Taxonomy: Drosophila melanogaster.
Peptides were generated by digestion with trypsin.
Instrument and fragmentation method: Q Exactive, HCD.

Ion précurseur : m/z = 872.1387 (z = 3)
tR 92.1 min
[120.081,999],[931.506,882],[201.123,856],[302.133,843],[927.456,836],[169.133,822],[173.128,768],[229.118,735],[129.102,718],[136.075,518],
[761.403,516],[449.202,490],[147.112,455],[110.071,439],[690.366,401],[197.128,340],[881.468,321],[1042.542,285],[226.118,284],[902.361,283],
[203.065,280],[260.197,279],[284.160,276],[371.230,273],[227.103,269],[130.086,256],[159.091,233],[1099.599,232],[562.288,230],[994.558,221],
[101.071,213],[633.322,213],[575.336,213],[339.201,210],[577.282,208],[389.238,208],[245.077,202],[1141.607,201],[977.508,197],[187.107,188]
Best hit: SDVFIAKPQIVEDLQGLADSVEIK
Conf.: 99%
Bonds covered: 13 of 23; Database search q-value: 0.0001; Precursor neutral mass: 2613.394 Da; Order not shown by the fragments: S1-D2, K7-I10, V11-Q15, G16-L17, S20-V21
Assigned peaks:
* 101.071 = imm. Q
* 120.081 = imm. F
* 129.102 = y1-H2O
* 130.086 = y1-NH3
* 147.112 = y1
* 187.107 = SV internal
* 201.123 = VE-CO internal
* 203.065 = b2
* 226.118 = PQ internal
* 229.118 = VE internal
* 245.077 = ED internal
* 260.197 = y2
* 302.133 = b3
* 339.201 = PQI internal
* 371.230 = y3-H2O
* 389.238 = y3
* 449.202 = b4
* 562.288 = b5
* 575.336 = y5
* 633.322 = b6
* 690.366 = y6
* 761.403 = y7
* 931.506 = y9
* 1042.542 = y10-NH3
* 1099.599 = b10